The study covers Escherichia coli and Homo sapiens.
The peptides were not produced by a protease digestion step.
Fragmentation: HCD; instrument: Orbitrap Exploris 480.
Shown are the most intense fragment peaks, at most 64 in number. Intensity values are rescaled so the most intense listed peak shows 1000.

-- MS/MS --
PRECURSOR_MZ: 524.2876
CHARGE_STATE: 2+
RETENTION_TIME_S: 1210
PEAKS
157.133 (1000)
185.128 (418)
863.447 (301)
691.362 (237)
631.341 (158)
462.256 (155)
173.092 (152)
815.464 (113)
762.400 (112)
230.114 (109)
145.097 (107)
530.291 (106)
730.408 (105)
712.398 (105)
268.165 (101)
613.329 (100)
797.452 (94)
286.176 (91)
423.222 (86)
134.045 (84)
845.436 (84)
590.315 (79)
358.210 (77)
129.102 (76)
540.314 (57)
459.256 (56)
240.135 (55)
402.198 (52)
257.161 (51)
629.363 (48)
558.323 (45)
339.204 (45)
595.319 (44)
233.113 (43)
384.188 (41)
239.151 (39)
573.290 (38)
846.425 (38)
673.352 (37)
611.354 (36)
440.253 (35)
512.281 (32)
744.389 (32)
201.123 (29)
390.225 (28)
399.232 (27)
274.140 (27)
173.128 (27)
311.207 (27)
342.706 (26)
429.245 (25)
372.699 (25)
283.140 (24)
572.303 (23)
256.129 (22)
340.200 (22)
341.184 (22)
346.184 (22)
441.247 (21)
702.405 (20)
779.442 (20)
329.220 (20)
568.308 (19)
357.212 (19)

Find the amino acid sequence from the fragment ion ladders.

The precursor has m/z 524.2876 and charge 2+, which gives a neutral mass of 1046.561 Da.

We read the y series from the C-terminus, starting from water plus a proton (19.018):
y1 134.045: +115.027 = D
y2 233.113: +99.068 = V
y4 462.256: +229.143 = maybe K + T; order not shown
y5 590.315: +128.059 = Q
y6 691.362: +101.047 = T
y7 762.400: +71.038 = A
y8 863.447: +101.047 = T
From the final y ion to the full peptide (MH+): 184.12 = maybe A + L/I; order not shown

b series, N-terminal residue first, counted from a proton (1.007):
b2 185.128: +184.121 = maybe A + L/I; order not shown
b3 286.176: +101.048 = T
b4 357.212: +71.036 = A
b? 815.464: +458.252 = a gap of unknown composition
What is left from the last b ion to MH+ less water: 214.09 = maybe D + V; order not shown

What the steps support is [184.121]TATQ[229.143]VD; they leave the rest open.

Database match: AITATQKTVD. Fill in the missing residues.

- AI: calculated 184.121, observed 184.121
- KT: calculated 229.143, observed 229.143
Total: 1046.561 Da calculated, 1046.561 Da from the precursor.

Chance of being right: 0.99
What each peak is: 134.05 (y1) | 233.11 (y2) | 462.26 (y4) | 590.32 (y5) | 691.36 (y6) | 346.18 (y6²⁺) | 762.40 (y7) | 863.45 (y8) | 185.13 (b2) | 286.18 (b3) | 357.21 (b4) | 815.46 (b8) | 572.30 (y5-H2O) | 573.29 (y5-NH3) | 673.35 (y6-H2O) | 744.39 (y7-H2O) | 372.70 (y7-H2O²⁺) | 845.44 (y8-H2O) | 846.43 (y8-NH3) | 423.22 (y8-H2O²⁺) | 268.17 (b3-H2O) | 339.20 (b4-H2O) | 440.25 (b5-H2O) | 568.31 (b6-H2O) | 797.45 (b8-H2O) | 399.23 (b8-H2O²⁺) | 157.13 (a2) | 329.22 (a4) | 145.10 (int(TA-CO)) | 173.09 (int(TA)) | 173.13 (int(TV-CO)) | 201.12 (int(TV)) | 230.11 (int(TQ)) | 256.13 (int(TAT-H2O)) | 257.16 (int(QK)) | 274.14 (int(TAT)) | 340.20 (int(TQK-H2O)) | 358.21 (int(TQK)) | 402.20 (int(TATQ)) | 429.25 (int(ATQK)) | 459.26 (int(TQKT))